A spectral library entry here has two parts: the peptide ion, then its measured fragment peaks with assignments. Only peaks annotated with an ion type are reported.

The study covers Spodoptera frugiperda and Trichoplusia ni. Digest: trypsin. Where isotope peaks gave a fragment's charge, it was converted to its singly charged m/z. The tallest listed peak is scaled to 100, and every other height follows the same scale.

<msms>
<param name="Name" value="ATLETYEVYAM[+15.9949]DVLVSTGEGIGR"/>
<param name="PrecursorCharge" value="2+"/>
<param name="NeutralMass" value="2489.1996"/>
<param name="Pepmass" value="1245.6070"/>
<mz>136.076 173.092 175.119 187.144 215.139 232.140 237.123 243.134 265.118 268.165 293.113 326.171 344.181 376.150 392.181 394.161 397.209 402.246 415.219 493.228 498.255 516.262 523.203 588.310 661.317 679.328 689.357 776.389 790.361 808.374 875.458 889.436 907.433 988.542 1087.613 1202.637 1285.675 1349.667 1356.712 1420.707 1519.773 1583.770 1618.845 1682.831 1747.885</mz>
<int>11 6 11 4 10 23 6 12 10 21 13 10 13 7 7 12 5 32 8 5 11 8 5 19 13 4 20 100 16 11 39 11 5 41 32 23 31 10 51 20 77 27 24 9 18</int>
<ion>"imm Y" "b2" "y1" "internal TL-CO" "internal TL" "y2" "internal TY-CO" "internal LE" "internal TY" "b3-H2O" "internal YE" "internal TLE-H2O" "internal TLE" "internal ETY-H2O" "internal YEV" "internal ETY" "b4-H2O" "y4" "b4" "internal TYEV" "b5-H2O" "b5" "internal ETYE" "y6" "b6-H2O" "b6" "y7" "y8" "b7-H2O" "b7" "y9" "b8-H2O" "b8" "y10" "y11" "y12" "y13-CH4SO" "y13" "y14-CH4SO" "y14" "y15-CH4SO" "y15" "y16-CH4SO" "y16" "y17-CH4SO"</ion>
</msms>
How sure: very strong, 99%

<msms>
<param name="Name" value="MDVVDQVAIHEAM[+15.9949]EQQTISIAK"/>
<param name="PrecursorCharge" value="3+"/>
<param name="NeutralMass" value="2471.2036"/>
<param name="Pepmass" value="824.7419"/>
<mz>110.072 129.103 130.087 147.113 171.149 187.108 199.144 200.139 201.123 215.103 218.150 219.080 228.135 244.093 247.075 267.109 299.172 314.171 318.148 322.187 331.234 343.162 346.143 414.197 418.266 442.231 531.352 632.399 760.458 799.406 1171.632 1235.633 1300.675 1364.670 1437.732 1501.731 1685.849 1784.922 1894.955 1964.009 2028.008 2127.079</mz>
<int>9 10 6 12 12 7 5 32 6 9 24 19 32 13 100 5 4 7 7 4 8 18 53 11 23 5 4 6 4 12 5 4 3 4 12 17 5 4 4 5 7 4</int>
<ion>"imm H" "y1-H2O" "y1-NH3" "y1" "internal VV-CO" "internal DV-CO" "internal VV" "y2-H2O" "y2-NH3" "internal DV" "y2" "a2" "internal QV" "internal DQ" "b2" "internal HE" "internal QVA" "internal DVV" "a3" "internal AIH" "y3" "internal VDQ" "b3" "internal DQVA" "y4" "internal VVDQ" "y5" "y6" "y7" "y14-NH3++" "y11-CH4SO" "y11" "y12-CH4SO" "y12" "y13-CH4SO" "y13" "y15" "y16" "y17-H2O" "y18-CH4SO" "y18" "y19"</ion>
</msms>
How sure: very strong, 99%

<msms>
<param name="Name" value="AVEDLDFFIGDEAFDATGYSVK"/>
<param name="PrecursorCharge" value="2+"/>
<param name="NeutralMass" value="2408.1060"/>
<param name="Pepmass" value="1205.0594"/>
<mz>120.081 130.087 136.076 143.118 147.113 171.113 201.123 229.118 245.077 246.182 263.103 295.145 300.155 333.213 334.140 340.150 344.145 358.162 376.187 409.173 410.173 415.183 433.210 473.189 491.216 496.279 500.272 523.257 528.268 553.300 625.285 643.294 654.348 725.385 790.365 840.409 937.428 987.478 1058.515 1187.559 1302.585 1341.595 1359.607 1472.691 1619.761 1766.832</mz>
<int>28 10 9 49 22 62 18 26 24 11 17 15 21 34 18 19 39 14 14 10 27 45 9 26 12 15 13 9 14 49 9 21 41 53 15 30 8 25 25 26 14 9 100 43 28 11</int>
<ion>"imm F" "y1-NH3" "imm Y" "a2" "y1" "b2" "internal VE-CO" "internal VE" "internal ED" "y2" "internal DF" "internal FF" "b3" "y3" "internal AFD" "internal EDL-H2O" "internal VED" "internal EDL" "internal LDF" "internal TGYS" "internal DFF" "b4" "internal FIGD" "internal EDLD" "internal DLDF" "y4" "a5" "internal LDFF" "b5" "y5" "b6-H2O" "b6" "y6" "y7" "b7" "y8" "b8" "y9" "y10" "y11" "y12" "y13-H2O" "y13" "y14" "y15" "y16"</ion>
</msms>
How sure: very strong, 99%

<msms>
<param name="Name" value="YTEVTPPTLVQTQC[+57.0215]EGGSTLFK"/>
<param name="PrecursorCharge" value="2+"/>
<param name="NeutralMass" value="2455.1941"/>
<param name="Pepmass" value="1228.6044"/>
<mz>120.081 129.102 130.086 136.076 147.113 171.113 183.113 199.108 201.123 211.108 213.087 229.118 231.098 237.123 247.108 265.118 278.150 294.181 296.160 312.155 312.189 330.168 366.165 376.150 394.161 407.265 409.246 431.214 465.232 475.217 493.229 508.312 576.267 594.275 636.371 652.369 709.388 838.432 998.459 1126.521 1338.604 1355.625 1454.694 1765.876 1844.913 1862.929</mz>
<int>8 9 6 23 13 7 8 10 17 6 6 6 19 18 37 27 6 26 14 18 5 16 5 39 25 6 20 5 8 5 8 27 6 6 10 4 11 4 8 5 10 14 9 13 9 100</int>
<ion>"imm F" "y1-H2O" "y1-NH3" "imm Y" "y1" "internal TP-CO" "internal VT-H2O" "internal TP" "internal VT" "internal EV-H2O" "internal TE-H2O" "internal EV" "internal TE" "a2" "b2-H2O" "b2" "internal TPP-H2O" "y2" "internal TPP" "internal TEV-H2O" "internal PTL" "internal TEV" "a3" "b3-H2O" "b3" "y3" "internal PPTL" "internal TEVT" "a4" "b4-H2O" "b4" "y4" "b5-H2O" "b5" "internal PPTLVQ" "y6" "y7" "y8" "y9" "y10" "y12-NH3" "y12" "y13" "y16" "y17-H2O" "y17"</ion>
</msms>
How sure: very strong, 99%